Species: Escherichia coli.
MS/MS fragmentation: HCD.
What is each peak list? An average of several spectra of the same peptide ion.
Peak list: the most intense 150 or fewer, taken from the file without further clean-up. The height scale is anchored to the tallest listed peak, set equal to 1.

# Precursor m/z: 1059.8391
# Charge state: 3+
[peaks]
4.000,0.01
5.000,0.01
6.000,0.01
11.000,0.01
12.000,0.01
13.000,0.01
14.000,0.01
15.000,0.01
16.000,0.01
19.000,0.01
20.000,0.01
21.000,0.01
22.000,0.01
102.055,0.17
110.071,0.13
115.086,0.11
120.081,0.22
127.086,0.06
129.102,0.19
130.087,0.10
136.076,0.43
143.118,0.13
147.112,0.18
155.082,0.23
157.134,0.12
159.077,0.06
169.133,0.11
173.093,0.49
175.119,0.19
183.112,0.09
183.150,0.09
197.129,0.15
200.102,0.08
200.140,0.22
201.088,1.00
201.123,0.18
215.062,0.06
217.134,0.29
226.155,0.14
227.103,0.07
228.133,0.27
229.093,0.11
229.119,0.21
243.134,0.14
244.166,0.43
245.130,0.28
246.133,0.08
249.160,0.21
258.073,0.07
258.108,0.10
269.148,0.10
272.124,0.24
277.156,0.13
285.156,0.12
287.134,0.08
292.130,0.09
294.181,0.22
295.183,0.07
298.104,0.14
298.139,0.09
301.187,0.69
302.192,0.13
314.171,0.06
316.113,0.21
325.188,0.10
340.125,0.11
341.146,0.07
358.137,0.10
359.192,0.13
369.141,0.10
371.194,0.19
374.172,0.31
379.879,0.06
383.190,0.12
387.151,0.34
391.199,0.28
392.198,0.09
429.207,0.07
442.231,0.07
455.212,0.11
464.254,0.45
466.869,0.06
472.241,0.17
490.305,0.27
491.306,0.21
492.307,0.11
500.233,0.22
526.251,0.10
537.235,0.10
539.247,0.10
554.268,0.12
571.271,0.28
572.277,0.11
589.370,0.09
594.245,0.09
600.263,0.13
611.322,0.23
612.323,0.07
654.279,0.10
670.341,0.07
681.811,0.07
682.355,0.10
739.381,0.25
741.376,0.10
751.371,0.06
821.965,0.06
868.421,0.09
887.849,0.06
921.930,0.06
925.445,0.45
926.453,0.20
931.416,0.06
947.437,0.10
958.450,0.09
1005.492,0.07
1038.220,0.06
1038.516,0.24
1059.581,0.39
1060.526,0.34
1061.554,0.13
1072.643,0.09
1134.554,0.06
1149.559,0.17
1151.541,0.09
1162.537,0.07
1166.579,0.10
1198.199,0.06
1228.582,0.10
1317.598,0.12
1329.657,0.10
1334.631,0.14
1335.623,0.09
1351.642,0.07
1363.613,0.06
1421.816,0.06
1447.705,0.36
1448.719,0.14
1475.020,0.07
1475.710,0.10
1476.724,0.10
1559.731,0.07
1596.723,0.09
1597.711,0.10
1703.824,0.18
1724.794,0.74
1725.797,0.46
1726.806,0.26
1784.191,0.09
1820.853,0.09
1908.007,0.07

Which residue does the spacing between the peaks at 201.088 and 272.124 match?
Gap: 71.036 | Match: alanine (A) | Residue mass: 71.037

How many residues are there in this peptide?
29 residues.

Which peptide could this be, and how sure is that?
AEADLAVALEENNIPFEYQLGEGAFYGPK + a sodium ion in place of a proton (+21.982 Da) (site open)
Estimated probability: 99%

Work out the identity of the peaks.
| m/z | ion |
|---|---|
| 147.112 | y(1) |
| 244.166 | y(2) |
| 301.187 | y(3) |
| 464.254 | y(4) |
| 611.322 | y(5) |
| 682.355 | y(6) |
| 739.381 | y(7) |
| 868.421 | y(8) |
| 925.445 | y(9) |
| 1038.516 | y(10) |
| 1166.579 | y(11) |
| 1329.657 | y(12) |
| 1162.537 | y(20)^2 |
| 201.088 | b(2) |
| 272.124 | b(3) |
| 387.151 | b(4) |
| 500.233 | b(5) |
| 571.271 | b(6) |
| 670.341 | b(7) |
| 741.376 | b(8) |
| 1005.492 | b(10) |
| 1134.554 | b(11) |
| 1475.710 | b(14) |
| 129.102 | y(1)-H2O |
| 130.087 | y(1)-NH3 |
| 226.155 | y(2)-H2O |
| 1149.559 | y(11)-NH3 |
| 369.141 | b(4)-H2O |
| 173.093 | a(2) |
| 472.241 | a(5) |
| 1447.705 | a(14) |
| 127.086 | int GP-CO |
| 155.082 | int GP |
| 200.140 | int NI-CO |
| 201.123 | int DL-CO |
| 217.134 | int PF-CO |
| 228.133 | int NI |
| 229.093 | int NN |
| 229.119 | int DL |
| 245.130 | int PF |
| 258.108 | int EGA |
| 292.130 | int YQ |
| 298.104 | int EAD-H2O |
| 316.113 | int EAD |
| 325.188 | int NIP |
| 340.125 | int ENN-H2O |
| 358.137 | int ENN |
| 371.194 | int ADLA |
| 374.172 | int PFE |
| 537.235 | int PFEY |
| 102.055 | E immonium |
| 120.081 | F immonium |
| 136.076 | Y immonium |
| 246.133 | int PF M+1 |
| 302.192 | y(3) M+1 |
| 572.277 | b(6) M+1 |
| 612.323 | y(5) M+1 |
| 926.453 | y(9) M+1 |
| 1448.719 | a(14) M+1 |
| 1476.724 | b(14) M+1 |

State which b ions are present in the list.
b2, b3, b4, b5, b6, b7, b8, b10, b11 and b14.

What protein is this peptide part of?
Threonine--tRNA ligase (thrS, P0A8M3), residues 437 to 465.

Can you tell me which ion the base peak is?
That peak, m/z 201.088, is b(2): the first 2 residues (AE), charge 1+.

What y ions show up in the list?
y1, y2, y3, y4, y5, y6, y7, y8, y9, y10, y11, y12 and y20.